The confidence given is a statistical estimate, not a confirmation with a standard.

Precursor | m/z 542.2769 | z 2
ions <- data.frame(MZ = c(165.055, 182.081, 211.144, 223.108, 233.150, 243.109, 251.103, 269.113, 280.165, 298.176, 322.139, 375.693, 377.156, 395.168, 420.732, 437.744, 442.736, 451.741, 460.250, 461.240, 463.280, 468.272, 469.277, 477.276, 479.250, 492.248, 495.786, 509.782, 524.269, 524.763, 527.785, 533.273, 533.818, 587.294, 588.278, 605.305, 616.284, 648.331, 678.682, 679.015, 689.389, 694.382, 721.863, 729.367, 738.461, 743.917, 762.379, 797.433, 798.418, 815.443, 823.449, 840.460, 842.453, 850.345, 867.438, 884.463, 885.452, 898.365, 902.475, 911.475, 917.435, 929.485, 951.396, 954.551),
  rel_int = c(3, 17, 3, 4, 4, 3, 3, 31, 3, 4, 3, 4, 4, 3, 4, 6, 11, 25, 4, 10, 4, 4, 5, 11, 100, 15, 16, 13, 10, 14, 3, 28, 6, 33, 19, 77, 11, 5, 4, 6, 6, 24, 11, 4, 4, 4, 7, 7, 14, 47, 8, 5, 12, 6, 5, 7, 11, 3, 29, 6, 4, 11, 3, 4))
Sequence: QEHPIPLSY [99%]
Mods: none
Molecular formula: C50H74N12O15
Precursor error: -0.4 ppm
Protein match: NACHT, LRR and PYD domains-containing protein 1 (NLRP1, Q9C000)
Position in protein: 611-619
Species: Homo sapiens
Identified fragments: 182.08 [y1], 211.14 [internal PI], 251.10 [y2-18], 269.11 [y2], 280.17 [internal PLS-18], 298.18 [internal PLS], 377.16 [b3-18], 395.17 [b3], 442.74 [b8-18(2+)], 451.74 [b8(2+)], 461.24 [y4-18], 479.25 [y4], 533.27 [parent-18(2+)], 587.29 [b5-18], 588.28 [b5-17], 605.31 [b5], 689.39 [y6], 797.43 [b7-18], 798.42 [b7-17], 815.44 [b7], 884.46 [b8-18], 885.45 [b8-17], 902.48 [b8]

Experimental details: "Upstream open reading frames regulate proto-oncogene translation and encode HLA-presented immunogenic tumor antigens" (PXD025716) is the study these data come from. Sample organism: Homo sapiens. Recorded for this sample: material: CD34-enriched hematopoietic progenitor cells from mobilized blood; clinical group: benign (no hematological malignancy); extract: HLA class I peptides (W6/32 immunoaffinity); method: nano-LC-MS/MS, Orbitrap Fusion Lumos, CID, positive. Protease: none. Acquired with CID fragmentation.